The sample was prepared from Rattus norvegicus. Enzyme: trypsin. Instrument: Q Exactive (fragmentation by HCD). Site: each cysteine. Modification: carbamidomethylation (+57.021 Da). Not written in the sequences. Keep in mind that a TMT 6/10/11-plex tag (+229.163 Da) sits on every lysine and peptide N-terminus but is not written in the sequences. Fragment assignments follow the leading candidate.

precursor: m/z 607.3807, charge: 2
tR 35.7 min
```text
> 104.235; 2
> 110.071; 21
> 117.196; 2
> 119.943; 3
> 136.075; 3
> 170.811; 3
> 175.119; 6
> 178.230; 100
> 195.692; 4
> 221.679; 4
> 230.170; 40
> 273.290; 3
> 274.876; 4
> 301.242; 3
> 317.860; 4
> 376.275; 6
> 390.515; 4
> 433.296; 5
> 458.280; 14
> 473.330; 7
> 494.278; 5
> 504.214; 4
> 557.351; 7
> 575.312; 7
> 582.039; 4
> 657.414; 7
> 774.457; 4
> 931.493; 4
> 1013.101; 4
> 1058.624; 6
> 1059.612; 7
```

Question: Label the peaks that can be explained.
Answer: [(376.275, "y1 +K"), (473.330, "y2 +P"), (657.414, "y4 +PS"), (458.280, "b2 +VE"), (557.351, "b3 +V"), (301.242, "a1"), (230.170, "whole tag")]

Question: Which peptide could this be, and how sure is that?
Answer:
  VEVPSPK, probability 95%

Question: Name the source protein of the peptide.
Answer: Enkurin, TRPC channel interacting protein (Enkur, A0ABK0LXP7), residues 54 to 60.

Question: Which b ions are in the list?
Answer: b2 and b3.

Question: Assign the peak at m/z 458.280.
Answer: The signal at m/z 458.280 corresponds to b2, namely the first 2 residues (VE), charge 1+.